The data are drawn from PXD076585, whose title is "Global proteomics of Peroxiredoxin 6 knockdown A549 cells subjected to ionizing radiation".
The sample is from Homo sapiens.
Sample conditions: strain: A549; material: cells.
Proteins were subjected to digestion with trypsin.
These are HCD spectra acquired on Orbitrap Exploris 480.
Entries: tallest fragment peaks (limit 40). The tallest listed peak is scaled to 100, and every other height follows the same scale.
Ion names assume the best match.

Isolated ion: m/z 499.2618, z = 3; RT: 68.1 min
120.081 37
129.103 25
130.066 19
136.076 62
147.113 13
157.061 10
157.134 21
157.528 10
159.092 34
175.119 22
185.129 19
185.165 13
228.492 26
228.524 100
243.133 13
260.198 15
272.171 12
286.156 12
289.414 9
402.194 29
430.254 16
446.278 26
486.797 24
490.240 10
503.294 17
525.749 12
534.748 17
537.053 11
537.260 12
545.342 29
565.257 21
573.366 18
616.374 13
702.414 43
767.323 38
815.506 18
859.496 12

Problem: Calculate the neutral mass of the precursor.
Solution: Taking the proton mass 1.00728 off the m/z and then multiplying by 3 gives 1494.764 Da.

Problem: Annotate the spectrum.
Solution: 147.113 = y1, 260.198 = y2, 446.278 = y3, 545.342 = y4, 402.194 = b3, 565.257 = b4, 767.323 = b6, 129.103 = y1-H2O, 537.260 = a4, 136.076 = immonium Y, 159.092 = immonium W

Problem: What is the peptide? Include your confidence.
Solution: RMNYSDAIVWLK (0.99)

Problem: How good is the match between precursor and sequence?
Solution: The deviation from the calculated m/z of 499.2624 is -1.2 ppm.

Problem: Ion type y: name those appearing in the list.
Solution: y1, y2, y3 and y4.